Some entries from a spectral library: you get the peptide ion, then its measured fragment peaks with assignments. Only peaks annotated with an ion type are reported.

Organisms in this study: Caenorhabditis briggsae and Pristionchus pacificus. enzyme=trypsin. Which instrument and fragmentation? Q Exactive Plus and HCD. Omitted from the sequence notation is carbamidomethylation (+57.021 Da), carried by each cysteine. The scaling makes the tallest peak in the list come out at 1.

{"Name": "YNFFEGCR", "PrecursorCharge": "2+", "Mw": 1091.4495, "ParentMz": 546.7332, "MZ": [87.0559,120.0810,136.0758,175.1192,234.1235,250.1190,261.0870,262.1173,267.1494,278.1137,295.1439,335.1471,392.1715,408.1547,425.1835,503.2022,521.2139,538.2195,668.2823,815.3510,912.3650,929.3954], "I": [0.023,0.230,1.000,0.098,0.047,0.087,0.146,0.020,0.046,0.434,0.036,0.020,0.237,0.027,0.060,0.030,0.338,0.022,0.364,0.470,0.046,0.130], "ann": ["imm. N","imm. F","imm. Y","y1","int. NF-CO","a2","b2-NH3","int. NF","int. FF-CO","b2","int. FF","y2","y3","b3-NH3","b3","y4-H2O","y4","prec-NH3^2+","y5","y6","y7-NH3","y7"]}
Match probability: 0.99

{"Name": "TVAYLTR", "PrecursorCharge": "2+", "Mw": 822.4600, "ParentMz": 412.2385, "MZ": [72.0816,74.0608,86.0971,112.0875,136.0759,143.1179,158.0926,171.1129,173.1287,175.1190,183.1128,197.1287,201.1236,215.1380,259.1410,272.1615,276.1653,389.2505,552.3155,623.3517], "I": [0.217,0.149,0.613,0.022,0.172,0.034,0.026,0.036,1.000,0.127,0.024,0.025,0.708,0.027,0.027,0.041,0.029,0.047,0.099,0.606], "ann": ["imm. V","a1","imm. L/I","imm. R-NH3","imm. Y","int. VA-CO","y1-NH3","int. VA","a2","y1","b2-H2O","int. LT-H2O","b2","int. LT","y2-NH3","b3","y2","y3","y4","y5"]}
Match probability: 0.98